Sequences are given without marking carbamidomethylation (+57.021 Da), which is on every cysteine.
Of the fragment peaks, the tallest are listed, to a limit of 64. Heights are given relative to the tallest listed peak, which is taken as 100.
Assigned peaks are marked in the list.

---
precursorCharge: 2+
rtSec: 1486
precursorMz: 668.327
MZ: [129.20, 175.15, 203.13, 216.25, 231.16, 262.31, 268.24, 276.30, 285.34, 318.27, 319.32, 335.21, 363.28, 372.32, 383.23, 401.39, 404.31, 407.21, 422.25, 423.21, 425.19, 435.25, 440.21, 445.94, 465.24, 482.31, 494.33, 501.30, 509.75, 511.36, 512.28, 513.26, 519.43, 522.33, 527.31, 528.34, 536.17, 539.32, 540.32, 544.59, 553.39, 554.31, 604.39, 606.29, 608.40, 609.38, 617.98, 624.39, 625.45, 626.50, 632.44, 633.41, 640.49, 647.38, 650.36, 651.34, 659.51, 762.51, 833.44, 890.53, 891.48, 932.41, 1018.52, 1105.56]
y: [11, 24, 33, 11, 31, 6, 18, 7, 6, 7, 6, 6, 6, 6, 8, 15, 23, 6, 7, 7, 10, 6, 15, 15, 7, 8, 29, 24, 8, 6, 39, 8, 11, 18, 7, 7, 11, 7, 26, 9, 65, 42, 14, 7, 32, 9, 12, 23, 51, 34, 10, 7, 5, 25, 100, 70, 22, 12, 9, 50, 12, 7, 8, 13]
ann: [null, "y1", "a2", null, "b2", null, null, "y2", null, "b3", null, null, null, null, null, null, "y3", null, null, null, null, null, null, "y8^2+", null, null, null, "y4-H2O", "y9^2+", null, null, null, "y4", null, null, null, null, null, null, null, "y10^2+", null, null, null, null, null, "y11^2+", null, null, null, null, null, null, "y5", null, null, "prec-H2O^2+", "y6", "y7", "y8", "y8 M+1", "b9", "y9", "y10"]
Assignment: TESQGADKDKTR
ID confidence: 99%
Modifications: none
Chemical formula: C52H90N18O23
Calculated mass: 1334.6426 Da
Intensity explained: 36%
Observed mass: 1334.639 Da

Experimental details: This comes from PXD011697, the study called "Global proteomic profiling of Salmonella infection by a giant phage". The material is from Salmonella phage SPN3US. Sample conditions: material: cells; medium: M9CA medium with glucose. Protein digestion was performed with trypsin. The instrument used was Orbitrap Fusion Lumos. Expect fragment mass errors of up to 0.5 m/z.